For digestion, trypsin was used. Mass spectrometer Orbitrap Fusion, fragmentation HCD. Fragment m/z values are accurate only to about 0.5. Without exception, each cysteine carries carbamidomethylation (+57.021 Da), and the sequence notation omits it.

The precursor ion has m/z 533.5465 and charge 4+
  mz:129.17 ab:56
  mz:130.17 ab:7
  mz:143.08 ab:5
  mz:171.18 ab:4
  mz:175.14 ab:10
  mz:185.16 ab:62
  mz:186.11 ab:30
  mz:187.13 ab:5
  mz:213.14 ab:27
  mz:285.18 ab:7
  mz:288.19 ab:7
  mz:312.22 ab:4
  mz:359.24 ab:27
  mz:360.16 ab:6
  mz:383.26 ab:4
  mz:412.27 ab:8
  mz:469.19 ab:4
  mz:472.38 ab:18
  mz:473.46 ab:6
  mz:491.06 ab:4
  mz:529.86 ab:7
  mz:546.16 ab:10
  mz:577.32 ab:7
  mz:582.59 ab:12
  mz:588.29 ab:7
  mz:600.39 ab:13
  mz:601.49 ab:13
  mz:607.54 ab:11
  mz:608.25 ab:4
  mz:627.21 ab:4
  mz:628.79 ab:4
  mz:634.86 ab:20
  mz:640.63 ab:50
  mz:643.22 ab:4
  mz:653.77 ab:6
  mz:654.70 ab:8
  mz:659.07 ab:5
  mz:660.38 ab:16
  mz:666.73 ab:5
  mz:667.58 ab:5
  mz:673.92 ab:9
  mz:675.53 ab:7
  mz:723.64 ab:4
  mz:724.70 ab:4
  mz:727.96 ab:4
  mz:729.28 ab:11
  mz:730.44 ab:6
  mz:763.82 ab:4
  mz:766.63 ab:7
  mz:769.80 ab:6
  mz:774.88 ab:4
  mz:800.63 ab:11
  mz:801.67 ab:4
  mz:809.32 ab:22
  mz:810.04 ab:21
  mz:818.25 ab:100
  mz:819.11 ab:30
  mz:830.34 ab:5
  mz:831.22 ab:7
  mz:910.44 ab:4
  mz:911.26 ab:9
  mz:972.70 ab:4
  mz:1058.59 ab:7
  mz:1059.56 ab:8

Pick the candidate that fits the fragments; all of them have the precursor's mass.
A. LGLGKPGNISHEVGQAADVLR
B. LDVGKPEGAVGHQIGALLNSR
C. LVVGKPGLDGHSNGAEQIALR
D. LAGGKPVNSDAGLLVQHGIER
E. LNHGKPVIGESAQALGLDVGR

The peptide is LVVGKPGLDGHSNGAEQIALR (C). Matching the b and y ions to the spectrum gives 8 for A, 5 for B, 22 for C, 5 for D and 6 for E.

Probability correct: 0.99
Ion assignments:
| m/z | ion |
|---|---|
| 175.14 | y1 |
| 185.16 | a2 |
| 213.14 | b2 |
| 288.19 | y2 |
| 312.22 | b3 |
| 359.24 | y3 |
| 360.16 | y3 isotope |
| 472.38 | y4 |
| 473.46 | y4 isotope |
| 529.86 | y10++ |
| 600.39 | y5 |
| 607.54 | y18+++ |
| 640.63 | y19+++ |
| 729.28 | y6 |
| 730.44 | y6 isotope |
| 766.63 | b16++ |
| 800.63 | y7 |
| 801.67 | y7 isotope |
| 818.25 | y16++ |
| 830.34 | b17++ |
| 910.44 | y18++ |
| 1058.59 | y10 |